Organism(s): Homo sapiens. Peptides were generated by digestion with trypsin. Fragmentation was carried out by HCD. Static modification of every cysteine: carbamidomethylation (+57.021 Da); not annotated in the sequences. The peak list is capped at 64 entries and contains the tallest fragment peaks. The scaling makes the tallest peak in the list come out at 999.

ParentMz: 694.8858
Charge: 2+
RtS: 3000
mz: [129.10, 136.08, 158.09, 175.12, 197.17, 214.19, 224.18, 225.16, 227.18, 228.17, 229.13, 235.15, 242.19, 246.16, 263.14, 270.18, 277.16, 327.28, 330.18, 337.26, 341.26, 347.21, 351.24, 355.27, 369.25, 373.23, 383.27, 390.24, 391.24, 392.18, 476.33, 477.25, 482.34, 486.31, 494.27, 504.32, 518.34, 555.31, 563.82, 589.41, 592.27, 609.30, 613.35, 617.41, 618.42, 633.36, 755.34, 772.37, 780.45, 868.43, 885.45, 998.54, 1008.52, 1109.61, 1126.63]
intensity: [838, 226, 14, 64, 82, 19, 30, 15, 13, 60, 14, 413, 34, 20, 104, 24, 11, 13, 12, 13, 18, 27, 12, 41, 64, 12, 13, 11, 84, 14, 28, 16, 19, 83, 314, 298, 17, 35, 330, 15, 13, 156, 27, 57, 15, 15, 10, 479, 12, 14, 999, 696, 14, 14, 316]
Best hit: YVKILYDFTAR (almost certain, 99%)
Molecular formula: C67H101N15O17
Mass error: +5.1 ppm
Protein match: Epidermal growth factor receptor kinase substrate 8-like protein 2 (EPS8L2, Q9H6S3)
Location: 496-506
Species: Homo sapiens
Peak assignments: [(136.08, "imm. Y"), (158.09, "y1-NH3"), (175.12, "y1"), (214.19, "internal KI-CO"), (227.18, "internal IL"), (228.17, "internal VK"), (229.13, "y2-NH3"), (235.15, "a2"), (242.19, "internal KI"), (246.16, "y2"), (263.14, "b2"), (277.16, "internal LY"), (330.18, "y3-NH3"), (341.26, "internal VKI"), (347.21, "y3"), (355.27, "internal KIL"), (373.23, "b3-H2O"), (390.24, "internal ILY"), (391.24, "b3"), (392.18, "internal LYD"), (476.33, "a4"), (477.25, "y4-NH3"), (486.31, "b4-H2O"), (494.27, "y4"), (504.32, "b4"), (518.34, "internal KILY"), (555.31, "y9-NH3++"), (563.82, "y9++"), (589.41, "a5"), (592.27, "y5-NH3"), (609.30, "y5"), (613.35, "y10++"), (617.41, "b5"), (755.34, "y6-NH3"), (772.37, "y6"), (868.43, "y7-NH3"), (885.45, "y7"), (998.54, "y8"), (1109.61, "y9-NH3"), (1126.63, "y9")]